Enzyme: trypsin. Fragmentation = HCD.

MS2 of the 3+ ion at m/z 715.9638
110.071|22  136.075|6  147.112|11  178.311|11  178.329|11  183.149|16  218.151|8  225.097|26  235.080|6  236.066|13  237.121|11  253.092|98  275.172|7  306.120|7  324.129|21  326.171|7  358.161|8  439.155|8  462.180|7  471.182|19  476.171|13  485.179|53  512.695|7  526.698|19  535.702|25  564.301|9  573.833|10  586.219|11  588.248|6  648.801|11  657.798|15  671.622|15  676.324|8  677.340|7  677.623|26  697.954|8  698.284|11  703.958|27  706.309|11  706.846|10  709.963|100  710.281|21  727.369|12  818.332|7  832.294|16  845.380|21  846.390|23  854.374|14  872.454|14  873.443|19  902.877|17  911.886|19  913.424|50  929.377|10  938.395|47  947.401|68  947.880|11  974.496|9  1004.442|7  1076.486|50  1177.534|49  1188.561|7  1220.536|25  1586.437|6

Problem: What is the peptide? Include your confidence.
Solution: DHADFMDHTYGEYSTTGAK
ID confidence: confident, 99%

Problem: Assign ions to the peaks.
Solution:
* 110.07 = H immonium
* 136.08 = Y immonium
* 147.11 = y1
* 218.15 = y2
* 225.10 = a2
* 235.08 = b2-H2O
* 253.09 = b2
* 275.17 = y3
* 306.12 = b3-H2O
* 324.13 = b3
* 439.16 = b4
* 476.17 = b8-H2O²⁺
* 485.18 = b8²⁺
* 526.70 = b9-H2O²⁺
* 535.70 = b9²⁺
* 564.30 = y6
* 586.22 = b5
* 648.80 = y12-H2O²⁺
* 657.80 = y12²⁺
* 677.62 = y18³⁺
* 706.31 = y13-H2O²⁺
* 709.96 = parent-H2O³⁺
* 710.28 = parent-NH3³⁺
* 727.37 = y7
* 832.29 = b7
* 845.38 = y15-H2O²⁺
* 854.37 = y15²⁺
* 902.88 = y16-H2O²⁺
* 911.89 = y16²⁺
* 913.42 = y9
* 938.40 = y17-H2O²⁺
* 947.40 = y17²⁺
* 1076.49 = y10
* 1177.53 = y11